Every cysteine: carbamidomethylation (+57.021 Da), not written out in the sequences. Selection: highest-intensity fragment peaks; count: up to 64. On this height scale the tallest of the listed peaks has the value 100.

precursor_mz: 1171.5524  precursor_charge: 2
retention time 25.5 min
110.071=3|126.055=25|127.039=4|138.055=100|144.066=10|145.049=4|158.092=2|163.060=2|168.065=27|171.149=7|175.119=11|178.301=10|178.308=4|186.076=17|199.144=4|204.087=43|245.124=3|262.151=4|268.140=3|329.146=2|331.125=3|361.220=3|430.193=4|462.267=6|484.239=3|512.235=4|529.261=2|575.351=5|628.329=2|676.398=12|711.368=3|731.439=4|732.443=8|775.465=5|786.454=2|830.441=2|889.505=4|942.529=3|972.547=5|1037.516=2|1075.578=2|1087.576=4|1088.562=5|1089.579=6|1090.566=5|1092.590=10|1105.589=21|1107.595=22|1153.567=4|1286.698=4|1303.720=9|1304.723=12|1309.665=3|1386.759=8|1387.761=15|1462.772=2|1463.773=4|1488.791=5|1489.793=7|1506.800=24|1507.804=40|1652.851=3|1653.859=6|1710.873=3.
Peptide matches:
1) VVTDN[Glycan:HexNAc2Hex3Fuc1]VTLTVSR (confidence 90%)
Chemical formula: C95H164N18O49
Calculated mass: 2341.0895 Da
Intensity explained: 68%
Protein match: Basement membrane-specific heparan sulfate proteoglycan core protein (O3P69_003490, A0AAW0UMJ9)
Residues: 1097-1108
Species: Scylla paramamosain
Precursor neutral mass: 2341.090 Da
Residues whose order the peaks leave open: T3-D4
Annotation: 138.055 (HexNAc fragment) | 144.066 (HexNAc fragment) | 158.092 (y1-NH3) | 168.065 (HexNAc-2H2O) | 171.149 (a2) | 175.119 (y1) | 186.076 (HexNAc-H2O) | 199.144 (b2) | 204.087 (HexNAc) | 245.124 (y2-NH3) | 262.151 (y2) | 329.146 (int DNV) | 331.125 (int TDN) | 361.220 (y3) | 430.193 (int VTDN) | 462.267 (y4) | 512.235 (b5-NH3) | 529.261 (b5) | 575.351 (y5) | 628.329 (b6) | 676.398 (y6) | 711.368 (b7-H2O) | 775.465 (y7) | 889.505 (y8) | 1087.576 (y10-H2O) | 1088.562 (y10-NH3) | 1105.589 (y10) | 1303.720 (Y0) | 1304.723 (Y0 iso1) | 1506.800 (Y1) | 1507.804 (Y1 iso1) | 1652.851 (Y1+Fuc)

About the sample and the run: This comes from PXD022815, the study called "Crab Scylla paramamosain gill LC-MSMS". The origin of the sample is Scylla paramamosain. Protease for the digest: trypsin. Spectra from Orbitrap Fusion Lumos, fragmentation method HCD.